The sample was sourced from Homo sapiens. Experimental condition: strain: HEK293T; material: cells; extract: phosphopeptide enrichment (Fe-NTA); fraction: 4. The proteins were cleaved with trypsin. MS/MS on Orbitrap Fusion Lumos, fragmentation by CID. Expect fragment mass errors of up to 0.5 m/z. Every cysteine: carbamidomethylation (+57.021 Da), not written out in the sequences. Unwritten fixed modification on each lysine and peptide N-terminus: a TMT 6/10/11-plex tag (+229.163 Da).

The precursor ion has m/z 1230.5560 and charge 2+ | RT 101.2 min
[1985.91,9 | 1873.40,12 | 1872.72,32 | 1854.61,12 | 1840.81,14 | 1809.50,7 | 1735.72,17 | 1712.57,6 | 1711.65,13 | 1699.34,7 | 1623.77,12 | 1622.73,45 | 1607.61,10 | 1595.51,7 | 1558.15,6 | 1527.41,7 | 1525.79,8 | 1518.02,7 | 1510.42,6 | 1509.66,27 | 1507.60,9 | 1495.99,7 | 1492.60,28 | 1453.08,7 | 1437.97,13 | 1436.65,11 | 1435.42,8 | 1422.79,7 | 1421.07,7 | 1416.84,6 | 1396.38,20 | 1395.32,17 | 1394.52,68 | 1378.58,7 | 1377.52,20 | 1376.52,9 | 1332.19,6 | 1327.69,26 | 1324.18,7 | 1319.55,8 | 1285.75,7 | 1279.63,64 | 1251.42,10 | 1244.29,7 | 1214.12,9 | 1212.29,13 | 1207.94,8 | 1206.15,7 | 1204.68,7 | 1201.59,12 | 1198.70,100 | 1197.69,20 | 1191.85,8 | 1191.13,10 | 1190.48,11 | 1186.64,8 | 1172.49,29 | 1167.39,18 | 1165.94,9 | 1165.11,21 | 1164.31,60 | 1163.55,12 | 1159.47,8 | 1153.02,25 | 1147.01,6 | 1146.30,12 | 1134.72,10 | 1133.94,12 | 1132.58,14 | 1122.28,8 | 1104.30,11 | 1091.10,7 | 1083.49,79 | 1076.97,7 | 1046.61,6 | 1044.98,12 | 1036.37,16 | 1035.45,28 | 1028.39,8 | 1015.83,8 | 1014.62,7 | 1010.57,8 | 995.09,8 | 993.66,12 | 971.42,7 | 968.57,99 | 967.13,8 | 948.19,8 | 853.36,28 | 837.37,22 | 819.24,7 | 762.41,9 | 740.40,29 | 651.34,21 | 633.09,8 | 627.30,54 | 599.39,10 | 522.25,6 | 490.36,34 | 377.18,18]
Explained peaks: b1 377.18, b2 490.36, y4 522.25, a3 599.39, b3 627.30, y5 651.34, b4 740.40, y6-H2O 762.41, y7 837.37, b5 853.36, b6 968.57, y17-H3PO4++ 993.66, y9-H3PO4 1035.45, y9-H3PO4 isotope 1036.37, b16-H3PO4++ 1044.98, b7 1083.49, y10-H3PO4 1164.31, y10-H3PO4 isotope 1165.11, b8 1198.70, y11-H3PO4 1279.63, b9 1327.69, y11 1377.52, y11 isotope 1378.58, y12-H3PO4 1394.52, y12-H3PO4 isotope 1395.32, y12 1492.60, y13-H3PO4 1509.66, b11-H3PO4 1525.79, y13 1607.61, y14-H3PO4 1622.73, b13-H3PO4 1711.65, b13-H3PO4 isotope 1712.57, y15-H3PO4 1735.72, b14-H3PO4 1840.81, y16-H3PO4 1872.72, y17-H3PO4 1985.91
Candidate: FIHLLDDDES[+79.9663]EGEEFTVR, probable, 95%
Mods: phosphorylation on S10 | Formula: C102[13C]4H160N24[15N]O40P | Calculated mass: 2459.1097 Da | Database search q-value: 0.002 | Source protein: Recombining binding protein suppressor of hairless (RBPJ, Q06330) | Position in protein: 221-238 | Specificity: one end was not made by the enzyme | Order not shown by the fragments: S10-E11, G12-E13, F15-R18